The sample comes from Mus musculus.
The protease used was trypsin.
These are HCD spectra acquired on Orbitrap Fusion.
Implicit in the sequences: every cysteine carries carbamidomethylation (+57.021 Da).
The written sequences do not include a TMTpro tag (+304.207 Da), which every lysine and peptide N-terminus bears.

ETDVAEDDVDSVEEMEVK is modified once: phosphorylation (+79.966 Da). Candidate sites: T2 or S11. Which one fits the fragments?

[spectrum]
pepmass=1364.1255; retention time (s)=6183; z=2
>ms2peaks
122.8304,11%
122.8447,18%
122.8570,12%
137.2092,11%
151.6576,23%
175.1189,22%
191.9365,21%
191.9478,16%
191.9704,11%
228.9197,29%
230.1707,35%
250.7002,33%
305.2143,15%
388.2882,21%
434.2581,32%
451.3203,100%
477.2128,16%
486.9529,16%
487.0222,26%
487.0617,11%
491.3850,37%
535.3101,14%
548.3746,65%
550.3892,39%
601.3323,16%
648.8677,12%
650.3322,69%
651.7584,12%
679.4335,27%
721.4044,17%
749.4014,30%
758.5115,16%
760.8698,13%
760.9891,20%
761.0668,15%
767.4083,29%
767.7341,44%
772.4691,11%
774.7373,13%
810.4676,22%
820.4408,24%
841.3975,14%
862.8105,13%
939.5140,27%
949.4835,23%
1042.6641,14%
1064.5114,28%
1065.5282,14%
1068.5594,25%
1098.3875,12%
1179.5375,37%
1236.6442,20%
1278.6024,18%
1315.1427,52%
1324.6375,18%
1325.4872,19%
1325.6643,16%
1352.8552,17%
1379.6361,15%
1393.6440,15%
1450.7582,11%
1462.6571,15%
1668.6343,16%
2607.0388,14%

For b3 at 650.3322, b4 at 749.4014 and b8 at 1179.5375, S11 gives a match and placement on T2 gives none. Site assignment: S11 (ETDVAEDDVDS[+79.9663]VEEMEVK).

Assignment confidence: firm
Annotated peaks: intact tag 305.21 | b1 434.26 | y1 451.32 | b2 535.31 | y2 550.39 | b3 650.33 | y3 679.43 | a4 721.40 | b4 749.40 | y4 810.47 | b5 820.44 | y5 939.51 | b6 949.48 | b7 1064.51 | y6 1068.56 | b8 1179.54 | y8-H3PO4 1236.64 | b9 1278.60 | prec-H3PO4++ 1315.14 | b10 1393.64 | y10-H3PO4 1450.76 | b11-H3PO4 1462.66